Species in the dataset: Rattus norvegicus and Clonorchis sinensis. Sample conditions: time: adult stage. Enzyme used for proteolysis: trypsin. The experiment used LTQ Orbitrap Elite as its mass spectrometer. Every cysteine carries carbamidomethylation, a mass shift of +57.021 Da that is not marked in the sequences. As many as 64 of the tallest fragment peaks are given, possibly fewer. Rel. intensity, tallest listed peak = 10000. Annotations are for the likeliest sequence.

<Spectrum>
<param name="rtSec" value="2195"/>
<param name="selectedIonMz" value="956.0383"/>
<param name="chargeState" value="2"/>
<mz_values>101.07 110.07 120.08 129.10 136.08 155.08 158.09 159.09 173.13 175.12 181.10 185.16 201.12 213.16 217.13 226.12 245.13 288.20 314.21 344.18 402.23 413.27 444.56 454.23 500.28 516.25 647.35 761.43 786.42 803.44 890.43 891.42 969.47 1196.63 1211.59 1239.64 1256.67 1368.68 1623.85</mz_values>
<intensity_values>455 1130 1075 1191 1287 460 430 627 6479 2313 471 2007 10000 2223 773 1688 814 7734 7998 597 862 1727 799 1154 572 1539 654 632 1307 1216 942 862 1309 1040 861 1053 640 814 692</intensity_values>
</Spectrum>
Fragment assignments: [(175.12, "y1+"), (288.20, "y2+"), (500.28, "y4+"), (803.44, "y6+"), (1256.67, "y10+"), (201.12, "b2+"), (314.21, "b3+"), (413.27, "b4+"), (1623.85, "b14+"), (158.09, "y1-NH3+"), (786.42, "y6-NH3+"), (1239.64, "y10-NH3+"), (1368.68, "y11-NH3+"), (173.13, "a2+"), (185.16, "internal-VL-CO"), (213.16, "internal-VL"), (226.12, "internal-PQ"), (454.23, "internal-PQID"), (516.25, "internal-DFRP"), (101.07, "Imm-Q"), (120.08, "Imm-F")]
Match: TVLVIEPQIDFRPDLR, confident
Calculated mass: 1910.0625 Da
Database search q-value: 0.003
Residues whose order the peaks leave open: T1-V2, I5-E6, P7-D10, F11-R12, P13-D14